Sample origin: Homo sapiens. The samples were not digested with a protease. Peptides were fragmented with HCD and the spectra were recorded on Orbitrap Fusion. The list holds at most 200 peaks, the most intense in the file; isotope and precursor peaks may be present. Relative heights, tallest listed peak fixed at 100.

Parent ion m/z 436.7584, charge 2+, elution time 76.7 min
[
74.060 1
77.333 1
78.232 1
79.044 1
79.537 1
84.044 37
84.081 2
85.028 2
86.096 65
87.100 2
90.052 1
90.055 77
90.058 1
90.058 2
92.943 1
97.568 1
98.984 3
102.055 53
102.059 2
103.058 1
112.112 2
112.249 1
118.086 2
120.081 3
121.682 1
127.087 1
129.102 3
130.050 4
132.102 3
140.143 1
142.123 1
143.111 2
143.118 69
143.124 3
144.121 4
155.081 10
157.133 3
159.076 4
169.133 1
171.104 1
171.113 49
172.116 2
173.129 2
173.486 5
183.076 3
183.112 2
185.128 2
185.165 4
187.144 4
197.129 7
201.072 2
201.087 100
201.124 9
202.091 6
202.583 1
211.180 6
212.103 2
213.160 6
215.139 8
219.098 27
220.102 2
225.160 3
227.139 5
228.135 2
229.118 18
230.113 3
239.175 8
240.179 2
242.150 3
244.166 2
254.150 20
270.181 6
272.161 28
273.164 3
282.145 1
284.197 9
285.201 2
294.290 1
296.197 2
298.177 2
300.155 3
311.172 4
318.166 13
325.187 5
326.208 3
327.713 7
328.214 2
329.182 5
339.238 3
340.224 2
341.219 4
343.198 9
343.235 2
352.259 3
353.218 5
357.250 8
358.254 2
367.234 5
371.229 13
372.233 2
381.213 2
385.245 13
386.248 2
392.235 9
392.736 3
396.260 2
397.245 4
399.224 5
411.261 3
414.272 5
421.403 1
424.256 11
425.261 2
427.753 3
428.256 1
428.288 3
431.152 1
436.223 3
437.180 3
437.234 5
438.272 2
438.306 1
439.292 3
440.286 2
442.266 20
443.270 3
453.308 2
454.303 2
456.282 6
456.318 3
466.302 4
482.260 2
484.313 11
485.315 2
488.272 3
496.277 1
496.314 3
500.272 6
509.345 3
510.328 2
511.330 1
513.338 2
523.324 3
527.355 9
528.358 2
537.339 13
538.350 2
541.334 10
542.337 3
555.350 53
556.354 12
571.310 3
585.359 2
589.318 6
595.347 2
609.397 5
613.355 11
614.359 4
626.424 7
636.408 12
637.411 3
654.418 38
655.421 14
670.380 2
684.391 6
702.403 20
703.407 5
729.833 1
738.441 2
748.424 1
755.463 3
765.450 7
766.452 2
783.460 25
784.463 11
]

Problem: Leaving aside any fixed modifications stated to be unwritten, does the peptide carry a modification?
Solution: The answer is no.

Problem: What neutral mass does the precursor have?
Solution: It comes to 871.502 Da, via (m/z − 1.00728) × 2.

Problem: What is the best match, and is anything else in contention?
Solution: AVLTGLVEA, probability 99%

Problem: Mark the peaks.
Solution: [(74.060, "imm. T"), (84.044, "imm. E-H2O"), (86.096, "imm. L/I"), (87.100, "imm. L/I iso1"), (90.055, "y1"), (102.055, "imm. E"), (103.058, "imm. E iso1"), (143.118, "a2"), (144.121, "a2 iso1"), (159.076, "int(TG)"), (171.113, "b2"), (172.116, "b2 iso1"), (185.165, "int(VL-CO)"), (187.144, "int(LT-CO)"), (197.129, "int(LT-H2O)"), (201.087, "y2-H2O"), (201.124, "int(VE-CO)"), (202.091, "y2-H2O iso1"), (213.160, "int(VL)"), (215.139, "int(LT)"), (219.098, "y2"), (220.102, "y2 iso1"), (229.118, "int(VE)"), (254.150, "int(LTG-H2O)"), (270.181, "int(GLV)"), (272.161, "int(LTG)"), (273.164, "int(LTG) iso1"), (284.197, "b3"), (285.201, "b3 iso1"), (300.155, "y3-H2O"), (318.166, "y3"), (357.250, "a4"), (358.254, "a4 iso1"), (367.234, "b4-H2O"), (371.229, "int(VLTG)"), (372.233, "int(VLTG) iso1"), (385.245, "b4"), (386.248, "b4 iso1"), (399.224, "int(GLVE)"), (414.272, "a5"), (424.256, "b5-H2O"), (425.261, "b5-H2O iso1"), (427.753, "prec-H2O²⁺"), (428.256, "prec-H2O²⁺ iso1"), (442.266, "b5"), (443.270, "b5 iso1"), (488.272, "y5"), (527.355, "a6"), (528.358, "a6 iso1"), (537.339, "b6-H2O"), (555.350, "b6"), (556.354, "b6 iso1"), (571.310, "y6-H2O"), (589.318, "y6"), (626.424, "a7"), (636.408, "b7-H2O"), (637.411, "b7-H2O iso1"), (654.418, "b7"), (655.421, "b7 iso1"), (684.391, "y7-H2O"), (702.403, "y7"), (703.407, "y7 iso1"), (755.463, "a8"), (765.450, "b8-H2O"), (766.452, "b8-H2O iso1"), (783.460, "b8"), (784.463, "b8 iso1")]